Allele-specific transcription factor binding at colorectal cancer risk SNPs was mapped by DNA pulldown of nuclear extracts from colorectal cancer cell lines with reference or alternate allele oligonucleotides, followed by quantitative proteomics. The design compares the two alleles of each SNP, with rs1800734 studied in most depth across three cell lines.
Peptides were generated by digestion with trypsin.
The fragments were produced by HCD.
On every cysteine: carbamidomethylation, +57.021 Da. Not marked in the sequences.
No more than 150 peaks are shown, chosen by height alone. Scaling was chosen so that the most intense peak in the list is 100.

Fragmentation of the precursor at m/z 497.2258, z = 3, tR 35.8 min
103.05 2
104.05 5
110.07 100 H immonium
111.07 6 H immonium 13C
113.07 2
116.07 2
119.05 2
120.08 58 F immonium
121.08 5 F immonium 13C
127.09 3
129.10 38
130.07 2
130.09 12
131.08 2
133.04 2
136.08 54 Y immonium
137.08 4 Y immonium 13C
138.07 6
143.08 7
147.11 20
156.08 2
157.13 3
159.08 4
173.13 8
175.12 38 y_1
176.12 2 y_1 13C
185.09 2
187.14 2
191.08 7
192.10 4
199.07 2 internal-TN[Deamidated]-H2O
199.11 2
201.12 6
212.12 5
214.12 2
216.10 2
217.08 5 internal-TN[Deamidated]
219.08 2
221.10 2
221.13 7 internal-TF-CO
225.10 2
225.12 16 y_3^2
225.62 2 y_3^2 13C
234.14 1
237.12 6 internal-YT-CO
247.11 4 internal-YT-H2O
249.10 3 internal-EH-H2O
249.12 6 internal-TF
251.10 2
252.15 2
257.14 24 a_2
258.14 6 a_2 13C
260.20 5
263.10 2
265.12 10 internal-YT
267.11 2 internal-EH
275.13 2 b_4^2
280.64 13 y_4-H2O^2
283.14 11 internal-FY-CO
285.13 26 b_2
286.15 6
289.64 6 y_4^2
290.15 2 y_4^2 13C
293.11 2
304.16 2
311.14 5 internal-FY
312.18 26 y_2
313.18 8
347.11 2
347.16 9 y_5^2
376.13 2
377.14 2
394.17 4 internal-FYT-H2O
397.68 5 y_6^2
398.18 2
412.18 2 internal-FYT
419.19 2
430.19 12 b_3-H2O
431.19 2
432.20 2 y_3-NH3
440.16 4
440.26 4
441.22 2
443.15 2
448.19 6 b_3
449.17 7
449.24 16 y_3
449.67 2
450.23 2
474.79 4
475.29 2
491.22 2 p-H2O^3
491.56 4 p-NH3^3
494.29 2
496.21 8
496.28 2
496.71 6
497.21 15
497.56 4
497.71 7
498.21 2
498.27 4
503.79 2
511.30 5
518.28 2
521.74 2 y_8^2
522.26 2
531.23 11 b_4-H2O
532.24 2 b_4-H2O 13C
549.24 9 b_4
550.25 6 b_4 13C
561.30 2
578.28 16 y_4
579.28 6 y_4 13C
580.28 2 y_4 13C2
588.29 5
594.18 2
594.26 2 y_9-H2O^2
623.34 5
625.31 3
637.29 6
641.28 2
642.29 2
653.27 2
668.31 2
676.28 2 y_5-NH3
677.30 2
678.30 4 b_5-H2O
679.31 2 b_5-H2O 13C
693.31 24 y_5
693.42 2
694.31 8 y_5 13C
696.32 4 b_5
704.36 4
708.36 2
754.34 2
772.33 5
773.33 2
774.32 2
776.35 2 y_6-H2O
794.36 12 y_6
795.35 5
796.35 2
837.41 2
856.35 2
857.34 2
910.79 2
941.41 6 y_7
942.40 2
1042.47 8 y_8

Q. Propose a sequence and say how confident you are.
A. HFYTFTN[Deamidated]EHHR
How sure: 99%
Alternative assignments: none found

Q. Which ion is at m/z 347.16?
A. That's y_5^2 at m/z 347.16, in other words the last 5 residues (NEHHR), charge 2+.

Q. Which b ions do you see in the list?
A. b2, b3, b4 and b5.

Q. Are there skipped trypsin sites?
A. No, none.

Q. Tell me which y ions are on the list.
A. y1, y2, y3, y4, y5, y6, y7 and y8.